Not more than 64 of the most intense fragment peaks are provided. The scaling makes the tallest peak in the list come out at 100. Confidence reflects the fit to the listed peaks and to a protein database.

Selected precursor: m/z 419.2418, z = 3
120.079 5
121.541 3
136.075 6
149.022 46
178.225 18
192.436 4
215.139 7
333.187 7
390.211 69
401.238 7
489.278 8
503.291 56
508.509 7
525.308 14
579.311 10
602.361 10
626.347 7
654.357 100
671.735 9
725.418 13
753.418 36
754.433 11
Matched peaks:
b(6): 654.357
y(4): 390.211
y(5): 503.291
b(7): 753.418
b(5): 525.308
y(6): 602.361
y(3): 333.187
Proposed peptides:
  SRPLAEVLGTGR [very likely, 90%]
PTMs: none
Molecular formula: C53H94N18O17
Monoisotopic mass: 1254.7044 Da
Explained intensity: 64%
Bonds covered: 5 of 11
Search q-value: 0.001
Protein: Caprin homolog (Capr, Q9I7D3)
Position in protein: 520-531
Taxon: Drosophila melanogaster
Observed mass: 1254.704 Da
Specificity: one end was not made by the enzyme
Stretches of unproven order: S1-A5, T10-R12

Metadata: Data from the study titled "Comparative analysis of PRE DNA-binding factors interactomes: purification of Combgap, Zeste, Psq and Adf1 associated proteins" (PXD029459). Sample species: Drosophila melanogaster. Sample conditions: strain: S2 cells; material: nuclear extract; extract: immunoprecipitation eluate. Cleaved with trypsin. Instrument | Orbitrap Fusion Lumos.